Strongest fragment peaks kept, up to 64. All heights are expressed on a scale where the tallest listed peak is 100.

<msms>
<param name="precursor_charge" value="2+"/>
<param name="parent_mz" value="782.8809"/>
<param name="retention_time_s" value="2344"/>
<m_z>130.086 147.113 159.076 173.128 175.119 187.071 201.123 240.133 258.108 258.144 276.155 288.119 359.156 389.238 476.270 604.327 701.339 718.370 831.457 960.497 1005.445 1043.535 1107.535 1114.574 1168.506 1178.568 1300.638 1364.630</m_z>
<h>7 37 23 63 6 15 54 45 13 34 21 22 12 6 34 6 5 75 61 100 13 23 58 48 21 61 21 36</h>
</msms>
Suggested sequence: VTGEAM(diox)ELNQALEK (80%)
Measured neutral mass: 1563.747 Da
Fragment assignments: 173.128 (a2+), 1178.568 (y10+), 1107.535 (y9+), 201.123 (b2+), 240.133 (b3-H2O+), 147.113 (y1+), 1364.630 (y12+), 258.144 (b3+), 159.076 (int TG), 288.119 (int TGE), 276.155 (y2+), 187.071 (int GE), 258.108 (int GEA), 359.156 (int TGEA), 130.086 (y1-NH3+), 389.238 (y3+)

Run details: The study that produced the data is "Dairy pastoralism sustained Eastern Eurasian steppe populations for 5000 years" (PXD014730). Conditions of this sample: organism: Homo sapiens (ancient); material: dental calculus; extract: demineralized, SP3 protein extraction. The sample was digested using trypsin. The instrument was Q Exactive.